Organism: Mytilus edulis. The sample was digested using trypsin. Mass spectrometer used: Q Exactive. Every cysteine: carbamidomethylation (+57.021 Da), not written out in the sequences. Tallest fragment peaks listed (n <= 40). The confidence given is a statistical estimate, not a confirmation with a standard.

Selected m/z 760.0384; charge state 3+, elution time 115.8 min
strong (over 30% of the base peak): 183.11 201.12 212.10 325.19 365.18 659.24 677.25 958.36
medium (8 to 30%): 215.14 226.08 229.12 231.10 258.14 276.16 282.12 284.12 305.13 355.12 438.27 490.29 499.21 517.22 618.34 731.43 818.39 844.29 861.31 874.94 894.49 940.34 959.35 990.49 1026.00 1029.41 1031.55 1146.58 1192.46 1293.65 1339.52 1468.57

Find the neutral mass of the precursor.
2277.093 Da, which is the difference m/z − 1.00728 multiplied by 3.

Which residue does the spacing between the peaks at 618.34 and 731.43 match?
That is a gap of 113.09, so it matches leucine or isoleucine (L/I) (residue mass 113.08).

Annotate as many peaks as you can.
{"y2+ +EK": 276.16, "y4+ +TL": 490.29, "y5+ +Q": 618.34, "y6+ +I": 731.43, "y7+ +Y": 894.49, "y8+ +H": 1031.55, "y9+ +D": 1146.58, "y10+ +F": 1293.65, "y13++ +NNN": 818.39, "y14++ +I": 874.94, "b2+ +EV": 229.12, "y2-H2O+": 258.14, "a2+": 201.12}

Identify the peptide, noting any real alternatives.
EVATEINNNFDHYIQTLEK (prob. 99%)

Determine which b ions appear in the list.
b2.

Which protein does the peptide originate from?
B30.2/SPRY domain-containing protein (MEDL_60654, A0A8S3UXC0), residues 35 to 53.

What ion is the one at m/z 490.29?
For m/z 490.29, the assignment is y4+: the last 4 residues (TLEK), charge 1+.